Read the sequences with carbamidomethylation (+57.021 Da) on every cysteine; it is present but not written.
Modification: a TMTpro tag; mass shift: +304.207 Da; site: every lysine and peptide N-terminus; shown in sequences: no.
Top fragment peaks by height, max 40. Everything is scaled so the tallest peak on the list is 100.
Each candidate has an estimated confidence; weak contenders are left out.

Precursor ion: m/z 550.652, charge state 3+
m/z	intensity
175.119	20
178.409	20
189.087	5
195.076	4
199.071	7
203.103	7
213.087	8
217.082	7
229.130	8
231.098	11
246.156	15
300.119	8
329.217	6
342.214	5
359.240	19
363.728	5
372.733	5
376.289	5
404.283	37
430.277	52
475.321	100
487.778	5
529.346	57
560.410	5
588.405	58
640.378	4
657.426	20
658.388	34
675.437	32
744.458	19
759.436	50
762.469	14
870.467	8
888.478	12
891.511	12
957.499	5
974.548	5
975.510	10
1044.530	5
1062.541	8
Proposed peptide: VALSSETEVALAR (99%)
Modifications: only the fixed ones
Molecular formula: C65[13C]7H125N17[15N]2O24
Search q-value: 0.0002
Protein match: Microtubule-associated protein 4 (MAP4, P27816)
Species: Homo sapiens
Neutral mass: 1648.934 Da
Residues the ladder does not order: none
Ion assignments: {"175.119": "y1", "189.087": "internal-SE-CO", "199.071": "internal-SE-H2O", "203.103": "internal-ET-CO", "213.087": "internal-ET-H2O", "217.082": "internal-SE", "229.130": "y2-NH3", "231.098": "internal-ET", "246.156": "y2", "342.214": "y3-NH3", "359.240": "y3", "376.289": "a1", "404.283": "b1", "430.277": "y4", "475.321": "b2", "529.346": "y5", "560.410": "a3", "588.405": "b3", "640.378": "y6-H2O", "657.426": "b4-H2O", "658.388": "y6", "675.437": "b4", "744.458": "b5-H2O", "759.436": "y7", "762.469": "b5", "870.467": "y8-H2O", "888.478": "y8", "891.511": "b6", "957.499": "y9-H2O", "974.548": "b7-H2O", "975.510": "y9", "1044.530": "y10-H2O", "1062.541": "y10"}

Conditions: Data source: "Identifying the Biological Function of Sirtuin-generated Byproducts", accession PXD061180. The sample under study is from Homo sapiens. Sample conditions: strain: HCT116; material: cell lysate; extract: soluble fraction after 48-58 °C heat gradient; multiplexed treatments: water control, O-acetyl-ADP-ribose, ADP-ribose, nicotinamide, NAD, AMP (1 mM each). The peptides come from proteins digested with trypsin. These are HCD spectra acquired on Orbitrap Fusion Lumos.